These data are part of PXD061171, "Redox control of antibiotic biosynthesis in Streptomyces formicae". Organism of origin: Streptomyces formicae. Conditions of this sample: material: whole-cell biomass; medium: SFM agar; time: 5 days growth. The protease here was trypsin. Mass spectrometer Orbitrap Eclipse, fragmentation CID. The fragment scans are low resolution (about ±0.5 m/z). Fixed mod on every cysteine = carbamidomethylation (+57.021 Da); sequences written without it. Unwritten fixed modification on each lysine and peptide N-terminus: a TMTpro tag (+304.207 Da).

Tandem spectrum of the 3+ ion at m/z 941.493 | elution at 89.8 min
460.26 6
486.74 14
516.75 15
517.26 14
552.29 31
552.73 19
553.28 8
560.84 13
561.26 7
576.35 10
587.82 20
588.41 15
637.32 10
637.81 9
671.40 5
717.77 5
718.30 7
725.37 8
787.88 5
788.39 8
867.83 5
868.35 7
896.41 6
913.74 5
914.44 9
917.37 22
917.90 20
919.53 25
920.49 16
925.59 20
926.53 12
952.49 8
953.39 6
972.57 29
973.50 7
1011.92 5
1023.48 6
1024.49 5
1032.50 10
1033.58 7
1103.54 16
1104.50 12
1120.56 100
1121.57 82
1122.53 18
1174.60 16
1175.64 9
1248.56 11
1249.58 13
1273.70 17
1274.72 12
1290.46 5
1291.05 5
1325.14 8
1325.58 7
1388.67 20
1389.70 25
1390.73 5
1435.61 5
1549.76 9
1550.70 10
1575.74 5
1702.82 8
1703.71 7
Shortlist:
1. SIALDDIAAVDWQPAGGLENGHLR | 99%
Elemental formula: C118[13C]7H197N33[15N]2O39; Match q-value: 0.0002; Protein's organism: Streptomyces formicae; Order not fixed by the main ion series: S1-A3, L4-D6, A15-L18, E19-L23
Ions assigned:
725.37,y6
1023.48,y10
1120.56,y11
560.84,y11²⁺
1248.56,y12
718.30,y13²⁺
1549.76,y14
896.41,y17²⁺
576.35,b3
919.53,b6
460.26,b6²⁺
1032.50,b7
516.75,b7²⁺
1103.54,b8
552.29,b8²⁺
1174.60,b9
587.82,b9²⁺
1273.70,b10
637.32,b10²⁺
1388.67,b11
788.39,b12²⁺
1702.82,b13
1325.14,b23²⁺
671.40,b4-H2O
920.49,b6 M+1
1033.58,b7 M+1
1104.50,b8 M+1
1121.57,y11 M+1
1175.64,b9 M+1
1274.72,b10 M+1
1550.70,y14 M+1
1703.71,b13 M+1